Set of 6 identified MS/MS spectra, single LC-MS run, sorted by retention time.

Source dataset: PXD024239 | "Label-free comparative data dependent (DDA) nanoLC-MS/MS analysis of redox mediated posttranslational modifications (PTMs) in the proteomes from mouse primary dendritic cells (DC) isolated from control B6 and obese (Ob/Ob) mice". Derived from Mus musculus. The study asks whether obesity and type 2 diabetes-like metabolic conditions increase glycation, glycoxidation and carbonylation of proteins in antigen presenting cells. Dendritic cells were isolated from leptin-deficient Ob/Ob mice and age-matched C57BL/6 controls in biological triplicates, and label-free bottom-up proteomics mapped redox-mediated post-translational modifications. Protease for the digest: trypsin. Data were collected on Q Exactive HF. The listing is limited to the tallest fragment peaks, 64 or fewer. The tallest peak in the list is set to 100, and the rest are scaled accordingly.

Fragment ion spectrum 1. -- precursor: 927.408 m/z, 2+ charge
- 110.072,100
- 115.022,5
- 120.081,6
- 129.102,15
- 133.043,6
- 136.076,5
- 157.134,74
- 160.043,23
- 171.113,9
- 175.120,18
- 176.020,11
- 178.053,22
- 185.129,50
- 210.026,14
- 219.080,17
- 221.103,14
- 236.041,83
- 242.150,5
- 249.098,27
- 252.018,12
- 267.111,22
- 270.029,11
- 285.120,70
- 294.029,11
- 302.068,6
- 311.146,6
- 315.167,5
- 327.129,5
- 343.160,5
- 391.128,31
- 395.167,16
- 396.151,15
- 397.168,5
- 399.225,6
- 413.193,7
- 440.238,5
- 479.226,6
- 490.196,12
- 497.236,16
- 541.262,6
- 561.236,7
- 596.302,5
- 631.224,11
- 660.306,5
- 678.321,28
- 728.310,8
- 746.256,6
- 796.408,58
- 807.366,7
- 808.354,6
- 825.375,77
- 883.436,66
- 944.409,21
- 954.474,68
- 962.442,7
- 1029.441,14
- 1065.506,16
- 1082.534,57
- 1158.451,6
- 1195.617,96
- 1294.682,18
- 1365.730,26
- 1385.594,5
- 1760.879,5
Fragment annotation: y2 +HE (285.120); y7 (825.375); y8 +H (962.442); b2 +AI (185.129); b4 +VD (399.225); b9 (1029.441); y2-H2O (267.111); y3-H2O (395.167); y3-NH3 (396.151); y7-H2O (807.366); y7-NH3 (808.354); a2 (157.134); internal PSEVQ (541.262); internal PSEVQH (678.321); Imm-H (110.072); Imm-F (120.081); Imm-C(cam) (133.043)
Best match: AIVDC[Carbamidomethyl]GFEHPSEVQHE
Confidence: highly likely
Mods: carbamidomethylation on C5; Calculated mass: 1852.8050 Da; Share of listed intensity explained: 36%; Bonds covered: 5 of 15; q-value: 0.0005

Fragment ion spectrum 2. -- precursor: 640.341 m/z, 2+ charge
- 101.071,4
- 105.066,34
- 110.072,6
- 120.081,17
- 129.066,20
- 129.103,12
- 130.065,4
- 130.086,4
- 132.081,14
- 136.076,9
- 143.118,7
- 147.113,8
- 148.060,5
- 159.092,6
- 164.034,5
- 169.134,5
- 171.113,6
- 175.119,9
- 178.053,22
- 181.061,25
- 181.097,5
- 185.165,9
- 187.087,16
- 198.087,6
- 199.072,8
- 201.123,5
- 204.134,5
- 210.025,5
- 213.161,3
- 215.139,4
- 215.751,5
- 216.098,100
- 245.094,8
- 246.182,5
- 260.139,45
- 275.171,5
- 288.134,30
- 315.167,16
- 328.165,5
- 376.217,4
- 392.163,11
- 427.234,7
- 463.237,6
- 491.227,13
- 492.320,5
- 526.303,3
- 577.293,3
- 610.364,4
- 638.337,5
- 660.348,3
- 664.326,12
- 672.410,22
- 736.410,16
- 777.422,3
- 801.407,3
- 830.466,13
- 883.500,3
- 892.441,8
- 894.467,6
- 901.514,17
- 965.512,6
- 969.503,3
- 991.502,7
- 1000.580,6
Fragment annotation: y1 +K (147.113); y2 +V (246.182); y4 +FV (492.320); y6 +PM[Oxidation] (736.410); y8 +GT (894.467); y9 +A (965.512); b2 +SQ (216.098); b3 +V (315.167); y1-H2O (129.103); y1-NH3 (130.086); y6-CH4SO (672.410); y9-CH4SO (901.514); y10-CH4SO (1000.580); b2-H2O (198.087); b2-NH3 (199.072); internal PM[Oxidation]F (392.163); Imm-Q (101.071); Imm-F (120.081)
Best match: SQVAGTPM[Oxidation]FVVK
Confidence: almost certain
Mods: oxidation on M8; Calculated mass: 1278.6642 Da; Share of listed intensity explained: 39%; Bonds covered: 7 of 11; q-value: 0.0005; Protein match: Elongation factor 2 (Eef2, P58252); Position in protein: 774-785

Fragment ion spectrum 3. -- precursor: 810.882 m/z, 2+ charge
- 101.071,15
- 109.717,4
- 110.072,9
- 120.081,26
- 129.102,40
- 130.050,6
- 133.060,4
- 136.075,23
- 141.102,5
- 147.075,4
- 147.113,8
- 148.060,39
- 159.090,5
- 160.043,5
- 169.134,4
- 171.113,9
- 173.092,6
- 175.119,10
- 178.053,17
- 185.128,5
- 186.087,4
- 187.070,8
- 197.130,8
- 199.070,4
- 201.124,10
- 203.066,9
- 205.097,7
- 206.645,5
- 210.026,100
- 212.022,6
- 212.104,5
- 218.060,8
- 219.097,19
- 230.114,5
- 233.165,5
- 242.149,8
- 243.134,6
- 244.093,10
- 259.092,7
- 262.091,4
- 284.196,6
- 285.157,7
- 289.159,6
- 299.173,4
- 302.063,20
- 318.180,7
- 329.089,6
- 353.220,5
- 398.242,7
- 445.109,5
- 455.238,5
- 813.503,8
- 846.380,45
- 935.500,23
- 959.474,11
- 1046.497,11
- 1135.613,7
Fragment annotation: y1 +E (148.060); y2 +A (219.097); b8 (846.380); b9 +L (959.474); b10 +S (1046.497); y1-H2O (130.050); b3-H2O (353.220); Imm-Q (101.071)
Best match: KLEGDSTDLSDQIAE
Confidence: highly likely
Mods: none; Calculated mass: 1619.7526 Da; Share of listed intensity explained: 23%; Bonds covered: 5 of 14; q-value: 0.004; Protein match: Myosin-9 (Myh9, Q8VDD5); Position in protein: 1052-1066

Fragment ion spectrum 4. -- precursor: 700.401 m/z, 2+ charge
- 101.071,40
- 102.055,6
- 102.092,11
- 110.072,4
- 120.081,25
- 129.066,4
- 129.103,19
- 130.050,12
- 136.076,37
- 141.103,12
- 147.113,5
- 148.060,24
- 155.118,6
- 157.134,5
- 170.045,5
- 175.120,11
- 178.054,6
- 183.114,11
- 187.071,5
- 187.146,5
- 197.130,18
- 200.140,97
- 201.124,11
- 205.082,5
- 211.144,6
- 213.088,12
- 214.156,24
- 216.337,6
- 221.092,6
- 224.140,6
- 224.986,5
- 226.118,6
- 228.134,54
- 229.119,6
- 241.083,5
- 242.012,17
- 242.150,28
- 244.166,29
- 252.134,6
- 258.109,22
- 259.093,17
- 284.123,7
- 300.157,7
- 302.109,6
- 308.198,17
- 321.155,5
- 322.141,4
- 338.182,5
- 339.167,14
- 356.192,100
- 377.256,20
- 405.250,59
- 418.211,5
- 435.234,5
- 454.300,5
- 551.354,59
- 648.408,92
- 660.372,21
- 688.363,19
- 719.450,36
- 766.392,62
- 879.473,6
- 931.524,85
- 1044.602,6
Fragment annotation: y1 +K (147.113); y2 +P (244.166); y4 +PI (454.300); y5 +P (551.354); y6 +P (648.408); y7 +A (719.450); y9 +PD (931.524); y10 +I (1044.602); b2 +NI (228.134); b3 +Q (356.192); y1-H2O (129.103); b3-H2O (338.182); b3-NH3 (339.167); a2 (200.140); internal DA (187.071); internal IP (211.144); internal PD (213.088); internal IQ-CO (214.156); internal IQ (242.150); internal PDA (284.123); internal PPI (308.198); internal PPPI (405.250); Imm-Q (101.071)
Best match: NIQIPDAPPPIPK
Confidence: almost certain
Mods: none; Calculated mass: 1398.7871 Da; Share of listed intensity explained: 62%; Bonds covered: 9 of 12; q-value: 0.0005; Protein match: Engulfment and cell motility protein 1 (Elmo1, Q8BPU7); Position in protein: 703-715

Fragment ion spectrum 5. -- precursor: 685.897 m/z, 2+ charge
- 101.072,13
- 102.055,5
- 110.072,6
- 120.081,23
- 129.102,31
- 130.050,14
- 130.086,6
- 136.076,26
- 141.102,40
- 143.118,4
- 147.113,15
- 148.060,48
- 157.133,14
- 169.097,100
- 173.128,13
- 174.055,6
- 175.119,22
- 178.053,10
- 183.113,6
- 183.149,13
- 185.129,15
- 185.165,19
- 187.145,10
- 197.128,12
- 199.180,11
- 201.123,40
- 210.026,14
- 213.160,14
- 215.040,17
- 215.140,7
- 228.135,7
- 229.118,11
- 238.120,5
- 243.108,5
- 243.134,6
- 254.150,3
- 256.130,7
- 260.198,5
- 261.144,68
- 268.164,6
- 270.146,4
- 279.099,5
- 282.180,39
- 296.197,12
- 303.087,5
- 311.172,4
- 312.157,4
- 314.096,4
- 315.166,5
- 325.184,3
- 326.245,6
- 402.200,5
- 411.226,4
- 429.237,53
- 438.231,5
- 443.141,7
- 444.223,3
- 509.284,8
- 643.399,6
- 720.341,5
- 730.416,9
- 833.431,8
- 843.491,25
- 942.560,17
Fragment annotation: y1 +E (148.060); y2 +L (261.144); y4 +PA (429.237); b8 (843.491); b9 +V (942.560); y1-H2O (130.050); y2-H2O (243.134); y4-H2O (411.226); internal VPA (268.164); internal PAL (282.180); internal SVQ (315.166); internal SSVQ (402.200); Imm-Q (101.072); Imm-E (102.055)
Best match: KISSVQSIVPALE
Confidence: highly likely
Mods: none; Calculated mass: 1369.7817 Da; Share of listed intensity explained: 32%; Bonds covered: 4 of 12; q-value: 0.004; Protein match: 60 kDa heat shock protein, mitochondrial (Hspd1, P63038); Position in protein: 250-262

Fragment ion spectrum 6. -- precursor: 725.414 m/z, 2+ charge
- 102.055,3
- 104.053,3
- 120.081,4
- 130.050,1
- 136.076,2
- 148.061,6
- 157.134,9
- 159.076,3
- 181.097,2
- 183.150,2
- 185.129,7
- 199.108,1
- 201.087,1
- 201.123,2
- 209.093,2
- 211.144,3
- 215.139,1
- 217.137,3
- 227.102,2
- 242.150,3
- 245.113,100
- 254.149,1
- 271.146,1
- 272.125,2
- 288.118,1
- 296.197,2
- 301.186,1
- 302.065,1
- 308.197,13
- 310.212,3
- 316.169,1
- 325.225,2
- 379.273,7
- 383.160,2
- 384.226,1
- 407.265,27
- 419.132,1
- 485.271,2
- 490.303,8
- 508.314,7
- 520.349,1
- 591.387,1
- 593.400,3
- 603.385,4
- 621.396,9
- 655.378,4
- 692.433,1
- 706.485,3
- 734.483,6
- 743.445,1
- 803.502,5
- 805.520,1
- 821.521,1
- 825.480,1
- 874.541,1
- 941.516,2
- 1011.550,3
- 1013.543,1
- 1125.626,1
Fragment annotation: y1 +E (148.061); y2 +P (245.113); b2 +LA (185.129); b6 (591.387); b7 +T (692.433); b8 +L (805.520); y1-H2O (130.050); y2-H2O (227.102); a2 (157.134); internal SA (159.076); internal PL-CO (183.150); internal AE (201.087); internal VT (201.123); internal PL (211.144); internal TL (215.139); internal SAE (288.118); internal PPL (308.197); internal PLV (310.212); internal PPLV (407.265); internal PPLVT (508.314); internal PPLVTL (621.396); Imm-E (102.055)
Best match: LAPPLVTLLSAEPE
Confidence: highly likely
Mods: none; Calculated mass: 1448.8126 Da; Share of listed intensity explained: 69%; Bonds covered: 6 of 13; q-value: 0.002; Protein match: AP-1 complex subunit beta-1 (Ap1b1, O35643); Position in protein: 284-297